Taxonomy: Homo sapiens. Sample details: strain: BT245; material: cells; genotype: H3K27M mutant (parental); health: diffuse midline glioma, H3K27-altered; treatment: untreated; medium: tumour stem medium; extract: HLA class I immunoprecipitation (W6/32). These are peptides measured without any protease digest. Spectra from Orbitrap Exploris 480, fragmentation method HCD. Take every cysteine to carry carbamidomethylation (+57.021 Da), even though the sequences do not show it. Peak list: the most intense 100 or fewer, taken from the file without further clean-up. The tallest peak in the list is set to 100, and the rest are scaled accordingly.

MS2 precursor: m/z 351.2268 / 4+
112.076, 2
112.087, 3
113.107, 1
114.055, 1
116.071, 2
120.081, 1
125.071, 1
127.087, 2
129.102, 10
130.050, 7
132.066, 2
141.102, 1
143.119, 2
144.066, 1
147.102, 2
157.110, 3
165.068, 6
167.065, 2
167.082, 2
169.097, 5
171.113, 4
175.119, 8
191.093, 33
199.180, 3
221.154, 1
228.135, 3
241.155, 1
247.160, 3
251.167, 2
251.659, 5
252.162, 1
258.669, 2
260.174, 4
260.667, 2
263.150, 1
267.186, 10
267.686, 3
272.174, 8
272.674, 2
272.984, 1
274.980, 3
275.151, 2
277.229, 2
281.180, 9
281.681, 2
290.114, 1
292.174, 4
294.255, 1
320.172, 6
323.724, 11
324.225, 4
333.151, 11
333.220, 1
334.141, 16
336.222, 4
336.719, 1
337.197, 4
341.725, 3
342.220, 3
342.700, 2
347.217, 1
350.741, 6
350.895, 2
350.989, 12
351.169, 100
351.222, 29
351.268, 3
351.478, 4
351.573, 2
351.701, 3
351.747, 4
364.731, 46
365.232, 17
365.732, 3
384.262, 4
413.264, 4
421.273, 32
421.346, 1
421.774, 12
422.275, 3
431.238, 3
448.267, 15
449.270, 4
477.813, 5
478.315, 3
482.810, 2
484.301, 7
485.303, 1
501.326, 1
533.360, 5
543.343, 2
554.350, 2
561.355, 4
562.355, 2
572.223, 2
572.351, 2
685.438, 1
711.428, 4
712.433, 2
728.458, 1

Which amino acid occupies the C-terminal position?
Residue: arginine (R).

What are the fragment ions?
| m/z | ion |
|---|---|
| 112.087 | immonium R-NH3 |
| 143.119 | LG-CO internal |
| 157.110 | y1-H2O |
| 171.113 | LG internal |
| 175.119 | y1 |
| 228.135 | LGG internal |
| 251.167 | y4²⁺ |
| 272.174 | b4-H2O²⁺ |
| 272.674 | b4-H2O²⁺+i |
| 281.180 | b4²⁺ |
| 281.681 | b4²⁺+i |
| 292.174 | a2 |
| 320.172 | b2 |
| 336.222 | y6²⁺ |
| 364.731 | y7²⁺ |
| 365.232 | y7²⁺+i |
| 365.732 | y7²⁺+2i |
| 413.264 | y3-NH3 |
| 421.273 | y8²⁺ |
| 421.774 | y8²⁺+i |
| 422.275 | y8²⁺+2i |
| 431.238 | b3-NH3 |
| 448.267 | b3 |
| 449.270 | b3+i |
| 477.813 | y9²⁺ |
| 478.315 | y9²⁺+i |
| 484.301 | y4-NH3 |
| 485.303 | y4-NH3+i |
| 501.326 | y4 |
| 533.360 | a4 |
| 543.343 | b4-H2O |
| 561.355 | b4 |
| 562.355 | b4+i |
| 711.428 | y7-NH3 |
| 712.433 | y7-NH3+i |
| 728.458 | y7 |

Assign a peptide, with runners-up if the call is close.
RYKLLGGLAVRR
Confidence in the match: high, 99%
Close rivals: nothing close

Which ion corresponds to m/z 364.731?
The ion at m/z 364.731 is y7²⁺, corresponding to the last 7 residues (GGLAVRR), charge 2+.

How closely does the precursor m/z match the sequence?
With a calculated m/z of 351.2255, the error comes to +3.7 ppm.

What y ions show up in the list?
y1, y4, y6, y7, y8 and y9.